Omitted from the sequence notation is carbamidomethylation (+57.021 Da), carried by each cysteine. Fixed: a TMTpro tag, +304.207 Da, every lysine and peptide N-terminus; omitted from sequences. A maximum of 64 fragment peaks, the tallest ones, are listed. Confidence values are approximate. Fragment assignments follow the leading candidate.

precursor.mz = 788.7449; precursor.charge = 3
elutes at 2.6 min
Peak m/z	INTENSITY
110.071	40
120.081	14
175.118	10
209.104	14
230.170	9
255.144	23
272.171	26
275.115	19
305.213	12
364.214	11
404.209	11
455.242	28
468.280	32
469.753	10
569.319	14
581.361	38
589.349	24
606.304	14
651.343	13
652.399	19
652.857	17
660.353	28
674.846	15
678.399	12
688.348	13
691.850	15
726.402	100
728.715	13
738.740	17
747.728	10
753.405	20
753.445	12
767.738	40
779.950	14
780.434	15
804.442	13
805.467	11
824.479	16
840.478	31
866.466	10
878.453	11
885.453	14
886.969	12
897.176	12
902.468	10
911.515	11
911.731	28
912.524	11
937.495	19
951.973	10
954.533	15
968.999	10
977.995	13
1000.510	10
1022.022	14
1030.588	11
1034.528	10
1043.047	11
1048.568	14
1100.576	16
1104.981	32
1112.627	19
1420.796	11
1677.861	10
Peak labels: 175.12 = y1, 272.17 = y2, 589.35 = y5, 726.40 = y6, 468.28 = b1, 581.36 = b2, 652.40 = b3, 753.45 = b4, 824.48 = b5, 911.52 = b6, 255.14 = y2-NH3, 455.24 = internal HGFL, 110.07 = immonium H, 120.08 = immonium F, 305.21 = tag ion, 912.52 = b6 13C
ID: YLATASTM[+15.9949]DHARHGFLPR (very strong, 99%)
Modified residues: oxidation on M8 | Molecular formula: C98[13C]7H163N29[15N]2O29S | Error: -0.0 ppm | Species: Homo sapiens | Observed mass: 2363.213 Da

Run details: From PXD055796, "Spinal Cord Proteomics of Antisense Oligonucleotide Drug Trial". The origin of the sample is Homo sapiens. Sample details: run type: fraction series; material: spinal cord tissue; extract: high-pH reversed-phase peptide fraction; fraction: 06. Digested with trypsin. These are HCD spectra acquired on Orbitrap Astral.